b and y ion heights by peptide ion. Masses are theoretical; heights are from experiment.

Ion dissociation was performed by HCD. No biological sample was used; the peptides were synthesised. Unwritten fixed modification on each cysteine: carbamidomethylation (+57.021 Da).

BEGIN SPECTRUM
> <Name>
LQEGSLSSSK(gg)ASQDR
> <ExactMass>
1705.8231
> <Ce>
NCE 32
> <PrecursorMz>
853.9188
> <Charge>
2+
#,Peak m/z,height,label
1,175.12,14,y1
2,242.15,41,b2
3,290.15,5,y2
4,371.19,9,b3
5,418.20,6,y3
6,428.21,3,b4
7,505.24,24,y4
8,515.25,6,b5
9,540.26,4,y9(2+)
10,576.27,28,y5
11,596.80,2,y10(2+)
12,628.33,2,b6
13,668.83,5,y12(2+)
14,733.35,10,y13(2+)
15,797.38,5,y14(2+)
16,818.41,14,y6
17,905.44,29,y7
18,992.48,51,y8
19,1079.51,100,y9
20,1131.56,2,b10
21,1192.59,33,y10
22,1202.60,2,b11
23,1279.62,18,y11
24,1336.65,47,y12
25,1465.69,55,y13
END SPECTRUM

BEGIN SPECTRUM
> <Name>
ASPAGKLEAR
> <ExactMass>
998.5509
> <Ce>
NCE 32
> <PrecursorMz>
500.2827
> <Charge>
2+
#,Peak m/z,height,label
1,159.08,4,b2
2,175.12,2,y1
3,246.16,4,y2
4,256.13,2,b3
5,337.20,3,y6(2+)
6,372.72,6,y7(2+)
7,375.20,3,y3
8,421.25,100,y8(2+)
9,464.76,13,y9(2+)
10,488.28,9,y4
11,616.38,3,y5
12,673.40,19,y6
13,744.44,12,y7
14,754.41,1,b8
15,841.49,13,y8
END SPECTRUM

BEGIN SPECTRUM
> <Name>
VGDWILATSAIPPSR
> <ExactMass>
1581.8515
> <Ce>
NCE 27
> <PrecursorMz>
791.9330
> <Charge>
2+
#,Peak m/z,height,label
1,175.12,2,y1
2,272.12,4,b3
3,359.20,4,y3
4,456.26,100,y4
5,458.20,10,b4
6,569.34,9,y5
7,571.29,14,b5
8,640.38,8,y6
9,656.37,2,y12(2+)
10,684.37,6,b6
11,727.41,16,y7
12,755.41,7,b7
13,828.46,26,y8
14,856.46,3,b8
15,899.49,34,y9
16,1012.58,45,y10
17,1014.53,5,b10
18,1125.66,10,y11
19,1127.61,4,b11
END SPECTRUM